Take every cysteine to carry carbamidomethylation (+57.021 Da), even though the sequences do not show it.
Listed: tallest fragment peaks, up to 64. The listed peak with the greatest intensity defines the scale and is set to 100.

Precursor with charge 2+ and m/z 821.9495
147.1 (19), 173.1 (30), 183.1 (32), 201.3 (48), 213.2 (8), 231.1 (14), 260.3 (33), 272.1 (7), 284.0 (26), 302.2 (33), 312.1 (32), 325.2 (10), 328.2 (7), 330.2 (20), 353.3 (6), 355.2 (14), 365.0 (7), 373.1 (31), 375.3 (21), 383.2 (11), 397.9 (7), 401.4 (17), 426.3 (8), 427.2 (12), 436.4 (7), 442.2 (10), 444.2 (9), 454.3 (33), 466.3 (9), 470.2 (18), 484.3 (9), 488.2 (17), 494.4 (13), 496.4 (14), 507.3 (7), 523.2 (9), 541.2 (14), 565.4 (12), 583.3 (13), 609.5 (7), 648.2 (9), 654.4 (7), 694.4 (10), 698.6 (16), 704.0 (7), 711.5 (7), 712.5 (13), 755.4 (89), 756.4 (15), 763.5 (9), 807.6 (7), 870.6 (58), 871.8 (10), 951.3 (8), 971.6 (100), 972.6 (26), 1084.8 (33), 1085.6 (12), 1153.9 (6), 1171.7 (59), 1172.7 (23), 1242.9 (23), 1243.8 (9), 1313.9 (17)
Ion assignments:
  147.1 y1 +K
  260.3 y2 +L
  375.3 y3 +D
  488.2 y4 +L
  698.6 y6 +PI
  755.4 y7 +G
  870.6 y8 +D
  971.6 y9 +T
  1084.8 y10 +L
  1171.7 y11 +S
  1242.9 y12 +A
  1313.9 y13 +A
  201.3 b2 +VT
  330.2 b3 +E
  401.4 b4 +A
  183.1 b2-18
  312.1 b3-18
  383.2 b4-18
  454.3 b5-18
  541.2 b6-18
  654.4 b7-18
  173.1 a2
  302.2 a3
  444.2 a5
  756.4 y7 isotope
  972.6 y9 isotope
  1085.6 y10 isotope
  1172.7 y11 isotope
  1243.8 y12 isotope
Sequences that fit:
1) VTEAASLTDGPILDLK - firm, 99%
Mods: none
Elemental formula: C72H123N17O26
Calculated mass: 1641.8825 Da
Explained intensity: 70%
Observed mass: 1641.884 Da
Order taken from the database: V1-T2, P11-I12

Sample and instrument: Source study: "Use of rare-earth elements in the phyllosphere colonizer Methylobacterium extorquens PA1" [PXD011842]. The origin of the sample is Methylorubrum extorquens PA1. Experimental condition: strain: PA1; material: bacterial cells. Enzyme: trypsin. Acquisition details: instrument Orbitrap Fusion, fragmentation HCD. Low-resolution MS/MS; allow 0.5 m/z on fragment masses.